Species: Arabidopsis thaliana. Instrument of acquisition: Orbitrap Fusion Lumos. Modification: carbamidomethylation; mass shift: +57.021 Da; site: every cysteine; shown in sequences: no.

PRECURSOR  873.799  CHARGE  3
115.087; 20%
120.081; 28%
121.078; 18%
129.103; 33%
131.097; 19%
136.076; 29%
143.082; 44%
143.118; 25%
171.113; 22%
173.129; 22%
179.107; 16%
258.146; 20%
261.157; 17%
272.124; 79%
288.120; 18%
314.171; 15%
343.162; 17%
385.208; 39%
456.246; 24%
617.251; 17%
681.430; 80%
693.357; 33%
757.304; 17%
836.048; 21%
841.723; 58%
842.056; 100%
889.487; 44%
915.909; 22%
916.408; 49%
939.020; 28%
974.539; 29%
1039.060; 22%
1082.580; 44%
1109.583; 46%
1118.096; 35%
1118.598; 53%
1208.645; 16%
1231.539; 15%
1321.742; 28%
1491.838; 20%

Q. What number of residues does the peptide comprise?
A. Peptide length = 26 residues.

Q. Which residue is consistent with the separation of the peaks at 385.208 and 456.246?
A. The gap equals 71.038 and corresponds to alanine (A), which has a residue mass of 71.037.

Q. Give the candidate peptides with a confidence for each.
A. AAELASEAVSQAGILVSM(ox)GHPPLLNK [99%]

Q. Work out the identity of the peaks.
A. 681.430 is y6, 272.124 is b3, 1118.598 is y22(2+) isotope, 1109.583 is y10, 1082.580 is y21(2+), 889.487 is y17(2+), 143.082 is b2, 385.208 is b4, 1118.096 is y22(2+), 129.103 is y1-18, 974.539 is y19(2+), 1321.742 is y12, 939.020 is y18(2+), 143.118 is int(AV-28), 456.246 is b5, 1039.060 is y20(2+), 171.113 is int(AV), 1491.838 is y14, 115.087 is a2, 258.146 is int(AVS), 288.120 is int(ASE), 261.157 is y2, 1208.645 is y11, 314.171 is int(AEL)

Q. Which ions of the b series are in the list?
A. b2, b3, b4 and b5.